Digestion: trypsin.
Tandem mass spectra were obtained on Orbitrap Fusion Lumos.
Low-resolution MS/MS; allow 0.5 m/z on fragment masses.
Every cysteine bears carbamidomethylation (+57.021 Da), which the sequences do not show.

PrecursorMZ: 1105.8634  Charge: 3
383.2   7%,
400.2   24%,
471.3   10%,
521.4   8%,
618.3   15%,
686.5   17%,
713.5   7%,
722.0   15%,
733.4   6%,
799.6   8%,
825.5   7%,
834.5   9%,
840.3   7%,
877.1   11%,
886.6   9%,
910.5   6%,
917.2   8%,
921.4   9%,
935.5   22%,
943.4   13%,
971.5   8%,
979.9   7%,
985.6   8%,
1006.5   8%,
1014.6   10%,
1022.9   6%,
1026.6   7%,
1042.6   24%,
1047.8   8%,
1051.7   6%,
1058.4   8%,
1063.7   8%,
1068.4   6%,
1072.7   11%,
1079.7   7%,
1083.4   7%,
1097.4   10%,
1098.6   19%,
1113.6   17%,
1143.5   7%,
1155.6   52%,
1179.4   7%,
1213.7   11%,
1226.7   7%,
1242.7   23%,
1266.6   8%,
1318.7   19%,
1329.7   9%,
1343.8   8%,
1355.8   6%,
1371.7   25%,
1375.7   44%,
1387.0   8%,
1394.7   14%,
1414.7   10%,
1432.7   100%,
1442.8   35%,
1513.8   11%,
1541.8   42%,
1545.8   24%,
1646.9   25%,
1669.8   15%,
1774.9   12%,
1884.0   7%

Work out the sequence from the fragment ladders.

With a charge of 3+, the precursor at m/z 1105.8634 amounts to 3314.568 Da as a neutral molecule.

The y series goes from the C-terminus, and its starting value is water plus a proton (19.018):
y 400.2: +381.2 = an unread stretch
y 471.3: +71.1 = A
y 618.3: +147.0 = F
y 733.4: +115.1 = D
y 834.5: +101.1 = T
y 935.5: +101.0 = T
y 1098.6: +163.1 = Y
y 1155.6: +57.0 = G
y 1318.7: +163.1 = Y
y 1375.7: +57.0 = G
y 1432.7: +57.0 = G
y 1545.8: +113.1 = L/I
y 1646.9: +101.1 = T
y 1774.9: +128.0 = K/Q
Spacing between the final y ion and MH+: 1540.7 = an unread stretch

Stepping through the b ions from the N-terminus, beginning from a proton (1.007):
b 943.4: +942.4 = an unread stretch
b 1042.6: +99.2 = V
b 1113.6: +71.0 = A
b 1242.7: +129.1 = E
b 1371.7: +129.0 = E
b 1442.8: +71.1 = A
b 1541.8: +99.0 = V
b 1669.8: +128.0 = K/Q
b 1884.0: +214.2 = a gap, perhaps D + V, or L/I + T

So far the sequence reads [942.4]VAEEAV(K/Q)TLGGYGYTTDFA[381.2], with masses in place of the unread parts. Each L may be isoleucine.

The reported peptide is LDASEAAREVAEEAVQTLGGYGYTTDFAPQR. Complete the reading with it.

LDASEAARE accounts for the 942.4 gap (calc. 942.441).
PQR accounts for the 381.2 gap (calc. 381.212).
The whole peptide comes to 3314.569 Da, against 3314.568 measured.

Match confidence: near certain, 99%
Identified fragments: 400.2 y3, 471.3 y4, 618.3 y5, 686.5 b13 2+, 722.0 b14 2+, 733.4 y6, 834.5 y7, 877.1 b17-H2O 2+, 910.5 y25 3+, 935.5 y8, 943.4 b9, 1006.5 y28 3+, 1014.6 a10, 1042.6 b10, 1068.4 y30 3+, 1098.6 y9, 1113.6 b11, 1155.6 y10, 1242.7 b12, 1318.7 y11, 1329.7 y24 2+, 1371.7 b13, 1375.7 y12, 1432.7 y13, 1442.8 b14, 1513.8 a15, 1541.8 b15, 1545.8 y14, 1646.9 y15, 1669.8 b16, 1774.9 y16, 1884.0 b18